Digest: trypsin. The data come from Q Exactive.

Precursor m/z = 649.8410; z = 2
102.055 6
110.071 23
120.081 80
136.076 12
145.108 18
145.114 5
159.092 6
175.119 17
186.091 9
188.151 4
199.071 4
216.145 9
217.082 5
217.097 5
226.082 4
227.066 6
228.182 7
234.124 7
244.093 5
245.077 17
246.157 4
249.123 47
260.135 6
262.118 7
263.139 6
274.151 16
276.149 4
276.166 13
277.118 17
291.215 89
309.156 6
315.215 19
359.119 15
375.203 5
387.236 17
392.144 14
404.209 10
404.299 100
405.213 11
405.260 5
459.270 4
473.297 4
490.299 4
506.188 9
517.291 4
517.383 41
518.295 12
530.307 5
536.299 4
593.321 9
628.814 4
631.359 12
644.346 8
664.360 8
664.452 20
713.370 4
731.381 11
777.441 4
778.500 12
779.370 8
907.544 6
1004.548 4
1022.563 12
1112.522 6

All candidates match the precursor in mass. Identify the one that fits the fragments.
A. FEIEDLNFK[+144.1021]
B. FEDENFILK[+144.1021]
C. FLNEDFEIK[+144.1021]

Candidate B.

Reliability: 99%
Matched peaks: 404.299: y2+, 291.215: y1+, 120.081: immonium F, 249.123: a2+, 517.383: y3+, 664.452: y4+, 145.108: tag ion, 245.077: int ED, 277.118: b2+, 359.119: int DEN, 392.144: b3+, 1022.563: y7+, 778.500: y5+, 506.188: int DENF, 262.118: int NF, 234.124: int NF-CO, 907.544: y6+, 227.066: int ED-H2O, 102.055: immonium E, 217.082: int ED-CO, 375.203: int NFI, 244.093: int EN, 226.082: int EN-H2O, 1004.548: y7-H2O+